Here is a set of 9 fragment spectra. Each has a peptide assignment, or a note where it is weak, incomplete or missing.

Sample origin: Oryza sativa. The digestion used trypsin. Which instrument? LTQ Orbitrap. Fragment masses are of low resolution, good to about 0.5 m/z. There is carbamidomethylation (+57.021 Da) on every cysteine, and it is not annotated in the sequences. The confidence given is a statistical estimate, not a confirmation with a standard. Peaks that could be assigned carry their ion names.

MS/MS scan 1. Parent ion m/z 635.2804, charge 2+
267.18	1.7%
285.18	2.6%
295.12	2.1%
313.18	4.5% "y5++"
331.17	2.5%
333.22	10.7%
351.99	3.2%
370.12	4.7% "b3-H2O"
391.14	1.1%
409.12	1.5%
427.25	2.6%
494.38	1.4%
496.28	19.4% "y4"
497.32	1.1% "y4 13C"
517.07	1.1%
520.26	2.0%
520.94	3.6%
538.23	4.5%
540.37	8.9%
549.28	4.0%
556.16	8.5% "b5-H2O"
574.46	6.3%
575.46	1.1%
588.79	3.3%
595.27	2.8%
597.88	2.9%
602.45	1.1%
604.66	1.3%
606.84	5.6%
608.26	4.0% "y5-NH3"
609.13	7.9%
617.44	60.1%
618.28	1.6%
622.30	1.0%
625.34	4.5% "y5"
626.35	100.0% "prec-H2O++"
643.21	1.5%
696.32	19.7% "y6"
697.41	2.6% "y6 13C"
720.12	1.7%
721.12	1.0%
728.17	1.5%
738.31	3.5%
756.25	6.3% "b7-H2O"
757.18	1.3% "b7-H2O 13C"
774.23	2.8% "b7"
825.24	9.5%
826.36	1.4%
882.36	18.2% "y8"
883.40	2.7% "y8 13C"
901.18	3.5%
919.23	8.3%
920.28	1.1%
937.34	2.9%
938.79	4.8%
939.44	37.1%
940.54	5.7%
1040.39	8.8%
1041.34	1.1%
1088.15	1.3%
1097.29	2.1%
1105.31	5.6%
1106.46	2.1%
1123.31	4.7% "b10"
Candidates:
1) NICEGAEAMFK [75%]
2) something unlisted [25%]
Measured neutral mass: 1268.546 Da

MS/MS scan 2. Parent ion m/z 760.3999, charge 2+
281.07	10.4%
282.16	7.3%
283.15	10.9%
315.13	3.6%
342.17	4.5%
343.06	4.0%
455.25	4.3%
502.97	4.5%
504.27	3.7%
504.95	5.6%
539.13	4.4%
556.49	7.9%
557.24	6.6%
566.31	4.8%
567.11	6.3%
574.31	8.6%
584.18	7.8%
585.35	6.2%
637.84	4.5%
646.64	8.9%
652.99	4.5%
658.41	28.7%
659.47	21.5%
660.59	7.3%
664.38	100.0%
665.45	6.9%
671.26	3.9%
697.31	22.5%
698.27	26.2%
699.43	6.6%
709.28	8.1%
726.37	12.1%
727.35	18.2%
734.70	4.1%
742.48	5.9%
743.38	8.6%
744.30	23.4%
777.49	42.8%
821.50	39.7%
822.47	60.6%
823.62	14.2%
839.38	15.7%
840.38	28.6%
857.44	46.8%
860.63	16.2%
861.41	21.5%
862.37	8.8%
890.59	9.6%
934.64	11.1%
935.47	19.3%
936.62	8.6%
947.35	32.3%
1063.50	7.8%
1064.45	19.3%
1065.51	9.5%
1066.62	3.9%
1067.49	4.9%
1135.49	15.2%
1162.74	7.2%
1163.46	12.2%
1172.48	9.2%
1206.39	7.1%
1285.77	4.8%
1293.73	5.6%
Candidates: not identified
Measured neutral mass: 1518.785 Da

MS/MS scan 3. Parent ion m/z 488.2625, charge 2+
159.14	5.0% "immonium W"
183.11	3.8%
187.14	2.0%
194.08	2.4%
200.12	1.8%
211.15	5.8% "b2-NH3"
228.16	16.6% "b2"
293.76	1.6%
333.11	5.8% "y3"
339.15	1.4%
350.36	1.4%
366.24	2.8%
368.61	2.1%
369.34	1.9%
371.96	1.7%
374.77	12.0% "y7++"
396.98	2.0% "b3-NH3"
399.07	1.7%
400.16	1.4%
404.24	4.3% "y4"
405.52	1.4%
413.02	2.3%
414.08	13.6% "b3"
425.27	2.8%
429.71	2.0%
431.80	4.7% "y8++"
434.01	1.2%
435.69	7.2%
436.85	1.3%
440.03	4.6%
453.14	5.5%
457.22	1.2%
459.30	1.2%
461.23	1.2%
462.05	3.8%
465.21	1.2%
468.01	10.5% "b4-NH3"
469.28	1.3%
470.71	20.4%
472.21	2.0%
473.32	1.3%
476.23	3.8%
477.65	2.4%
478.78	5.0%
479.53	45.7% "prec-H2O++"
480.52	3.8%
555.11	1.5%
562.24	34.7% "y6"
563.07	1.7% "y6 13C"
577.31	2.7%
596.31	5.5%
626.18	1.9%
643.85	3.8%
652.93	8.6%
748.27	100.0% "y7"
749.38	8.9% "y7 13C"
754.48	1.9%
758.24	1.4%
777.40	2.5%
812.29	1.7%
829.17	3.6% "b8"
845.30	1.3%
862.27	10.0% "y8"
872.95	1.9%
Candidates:
1) LNWASAGEK [90%]
Precursor mass error: +29.0 ppm; Bonds covered: 6 of 8; Measured neutral mass: 974.510 Da

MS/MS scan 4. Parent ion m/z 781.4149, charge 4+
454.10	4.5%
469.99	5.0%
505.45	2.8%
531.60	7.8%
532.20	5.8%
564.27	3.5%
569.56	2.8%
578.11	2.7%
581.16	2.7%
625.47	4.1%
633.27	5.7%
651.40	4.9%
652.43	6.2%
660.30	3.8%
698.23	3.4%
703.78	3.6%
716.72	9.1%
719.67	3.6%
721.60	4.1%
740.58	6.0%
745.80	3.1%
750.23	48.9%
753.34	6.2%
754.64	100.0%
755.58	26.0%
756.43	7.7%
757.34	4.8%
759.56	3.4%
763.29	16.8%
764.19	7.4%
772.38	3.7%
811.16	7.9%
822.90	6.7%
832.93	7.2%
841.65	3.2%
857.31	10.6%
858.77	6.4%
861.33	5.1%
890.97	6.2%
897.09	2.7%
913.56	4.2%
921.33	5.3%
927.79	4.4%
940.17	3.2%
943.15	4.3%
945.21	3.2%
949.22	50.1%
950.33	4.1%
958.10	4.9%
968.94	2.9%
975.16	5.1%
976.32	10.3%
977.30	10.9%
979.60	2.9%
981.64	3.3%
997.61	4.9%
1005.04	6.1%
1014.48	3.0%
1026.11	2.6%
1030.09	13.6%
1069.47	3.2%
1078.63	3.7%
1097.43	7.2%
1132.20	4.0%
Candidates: unassigned
Measured neutral mass: 3121.630 Da

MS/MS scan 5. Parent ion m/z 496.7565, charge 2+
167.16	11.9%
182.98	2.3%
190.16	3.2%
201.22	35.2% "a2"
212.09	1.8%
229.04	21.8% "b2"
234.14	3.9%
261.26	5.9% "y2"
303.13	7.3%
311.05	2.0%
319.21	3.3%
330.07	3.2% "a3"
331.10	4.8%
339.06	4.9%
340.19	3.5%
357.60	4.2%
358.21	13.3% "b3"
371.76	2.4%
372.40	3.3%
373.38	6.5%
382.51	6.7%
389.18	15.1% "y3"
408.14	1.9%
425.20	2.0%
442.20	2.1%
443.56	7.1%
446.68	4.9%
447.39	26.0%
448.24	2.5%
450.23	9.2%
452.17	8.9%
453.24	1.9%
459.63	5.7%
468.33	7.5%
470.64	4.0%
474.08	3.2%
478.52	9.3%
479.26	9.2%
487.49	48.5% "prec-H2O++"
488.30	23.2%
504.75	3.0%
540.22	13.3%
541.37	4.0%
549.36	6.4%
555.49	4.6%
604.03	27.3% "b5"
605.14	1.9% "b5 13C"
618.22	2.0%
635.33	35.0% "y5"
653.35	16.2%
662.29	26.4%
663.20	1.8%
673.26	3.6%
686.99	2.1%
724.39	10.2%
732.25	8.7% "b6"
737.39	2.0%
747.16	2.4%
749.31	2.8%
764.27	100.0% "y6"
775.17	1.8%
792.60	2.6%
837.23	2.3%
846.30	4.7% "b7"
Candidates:
1) DIEFVQNK [95%]
Precursor mass error: +1.0 ppm; Bonds covered: 5 of 7; Protein's organism: Oryza sativa; Measured neutral mass: 991.498 Da

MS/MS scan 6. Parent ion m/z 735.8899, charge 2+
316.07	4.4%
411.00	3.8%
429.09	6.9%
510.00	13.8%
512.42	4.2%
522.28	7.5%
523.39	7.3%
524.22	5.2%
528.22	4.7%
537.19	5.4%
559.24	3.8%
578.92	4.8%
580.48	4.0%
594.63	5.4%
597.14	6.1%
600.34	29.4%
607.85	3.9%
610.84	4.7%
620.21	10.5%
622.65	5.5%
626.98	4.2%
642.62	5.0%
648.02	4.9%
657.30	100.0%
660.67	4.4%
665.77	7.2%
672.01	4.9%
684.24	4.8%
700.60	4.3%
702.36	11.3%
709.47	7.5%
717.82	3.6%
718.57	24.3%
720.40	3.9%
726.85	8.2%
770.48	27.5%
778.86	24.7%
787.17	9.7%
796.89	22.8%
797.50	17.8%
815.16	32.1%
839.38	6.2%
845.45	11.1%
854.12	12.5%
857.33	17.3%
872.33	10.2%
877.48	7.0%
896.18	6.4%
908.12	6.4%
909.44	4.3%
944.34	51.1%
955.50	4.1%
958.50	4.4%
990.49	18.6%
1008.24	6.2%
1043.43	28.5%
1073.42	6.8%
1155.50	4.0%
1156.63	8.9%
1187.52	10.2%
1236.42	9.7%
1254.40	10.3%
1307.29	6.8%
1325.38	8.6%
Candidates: unknown
Measured neutral mass: 1469.765 Da

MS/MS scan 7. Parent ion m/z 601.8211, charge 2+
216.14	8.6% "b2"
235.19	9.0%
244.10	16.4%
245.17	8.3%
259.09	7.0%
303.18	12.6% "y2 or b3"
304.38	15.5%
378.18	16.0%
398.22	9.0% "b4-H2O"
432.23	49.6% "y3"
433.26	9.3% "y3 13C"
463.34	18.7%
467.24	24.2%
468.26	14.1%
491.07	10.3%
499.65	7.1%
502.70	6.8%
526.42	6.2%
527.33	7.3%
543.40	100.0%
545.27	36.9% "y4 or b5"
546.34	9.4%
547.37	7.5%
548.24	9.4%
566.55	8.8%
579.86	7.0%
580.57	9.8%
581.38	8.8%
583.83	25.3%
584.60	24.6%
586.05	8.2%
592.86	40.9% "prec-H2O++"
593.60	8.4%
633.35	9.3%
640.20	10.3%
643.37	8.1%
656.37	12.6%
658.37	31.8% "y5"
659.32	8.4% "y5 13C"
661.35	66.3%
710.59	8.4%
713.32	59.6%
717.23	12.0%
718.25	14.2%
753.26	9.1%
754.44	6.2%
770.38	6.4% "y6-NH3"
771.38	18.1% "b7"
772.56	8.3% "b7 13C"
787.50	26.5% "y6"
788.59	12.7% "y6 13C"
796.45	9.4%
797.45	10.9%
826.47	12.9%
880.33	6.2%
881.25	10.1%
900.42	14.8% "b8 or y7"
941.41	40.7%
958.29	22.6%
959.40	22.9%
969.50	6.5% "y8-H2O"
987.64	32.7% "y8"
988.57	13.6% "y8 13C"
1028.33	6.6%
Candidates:
1) SQSLELIEQR [95%]
Precursor mass error: -2.2 ppm; Bonds covered: 4 of 9; Measured neutral mass: 1201.628 Da

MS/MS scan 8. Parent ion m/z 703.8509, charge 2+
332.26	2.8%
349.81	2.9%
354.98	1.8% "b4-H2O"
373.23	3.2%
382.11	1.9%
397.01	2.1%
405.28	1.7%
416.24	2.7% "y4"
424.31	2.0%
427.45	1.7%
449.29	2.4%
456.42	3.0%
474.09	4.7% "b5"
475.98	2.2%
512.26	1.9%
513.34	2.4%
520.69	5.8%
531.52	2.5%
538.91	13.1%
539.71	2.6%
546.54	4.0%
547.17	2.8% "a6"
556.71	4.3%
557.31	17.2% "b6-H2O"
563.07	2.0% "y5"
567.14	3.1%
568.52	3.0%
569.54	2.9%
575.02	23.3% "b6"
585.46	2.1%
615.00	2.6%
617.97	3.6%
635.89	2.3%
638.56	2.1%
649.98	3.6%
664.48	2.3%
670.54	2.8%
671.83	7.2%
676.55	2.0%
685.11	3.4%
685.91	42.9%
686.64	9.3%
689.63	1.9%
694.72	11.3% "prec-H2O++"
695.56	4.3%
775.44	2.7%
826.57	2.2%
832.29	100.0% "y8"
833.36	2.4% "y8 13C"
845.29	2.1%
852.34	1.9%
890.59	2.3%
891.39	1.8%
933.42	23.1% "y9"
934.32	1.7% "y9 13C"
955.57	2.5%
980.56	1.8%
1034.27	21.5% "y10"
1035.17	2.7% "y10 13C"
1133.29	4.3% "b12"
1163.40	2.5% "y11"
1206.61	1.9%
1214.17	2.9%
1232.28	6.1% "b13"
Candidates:
1) TAAETTPATM[+15.9949]AAVR [99%]
Precursor mass error: +0.1 ppm; Bonds covered: 8 of 13; Protein's organism: Oryza sativa; Measured neutral mass: 1405.687 Da

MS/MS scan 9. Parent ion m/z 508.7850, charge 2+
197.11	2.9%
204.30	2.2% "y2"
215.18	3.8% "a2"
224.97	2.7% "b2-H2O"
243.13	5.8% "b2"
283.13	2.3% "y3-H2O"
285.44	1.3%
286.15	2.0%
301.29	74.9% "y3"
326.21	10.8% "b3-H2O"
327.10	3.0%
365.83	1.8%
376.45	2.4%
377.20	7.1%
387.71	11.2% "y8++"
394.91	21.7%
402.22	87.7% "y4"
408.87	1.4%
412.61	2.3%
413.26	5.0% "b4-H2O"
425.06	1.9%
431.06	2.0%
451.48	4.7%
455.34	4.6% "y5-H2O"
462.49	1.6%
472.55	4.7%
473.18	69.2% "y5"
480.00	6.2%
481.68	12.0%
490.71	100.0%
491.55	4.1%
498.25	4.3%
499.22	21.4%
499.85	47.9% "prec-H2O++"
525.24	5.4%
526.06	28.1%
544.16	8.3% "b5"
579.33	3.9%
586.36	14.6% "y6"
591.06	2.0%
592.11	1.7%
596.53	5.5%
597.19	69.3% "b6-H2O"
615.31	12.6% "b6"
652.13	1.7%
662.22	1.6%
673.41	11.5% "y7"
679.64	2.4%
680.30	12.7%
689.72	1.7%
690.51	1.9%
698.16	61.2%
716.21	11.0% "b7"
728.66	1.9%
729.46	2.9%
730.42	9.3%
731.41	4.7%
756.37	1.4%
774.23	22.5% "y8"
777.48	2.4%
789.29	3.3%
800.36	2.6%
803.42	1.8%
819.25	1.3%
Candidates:
1) ELTSLATPGK [99%]
Precursor mass error: +0.5 ppm; Bonds covered: 7 of 9; Protein's organism: Oryza sativa; Measured neutral mass: 1015.555 Da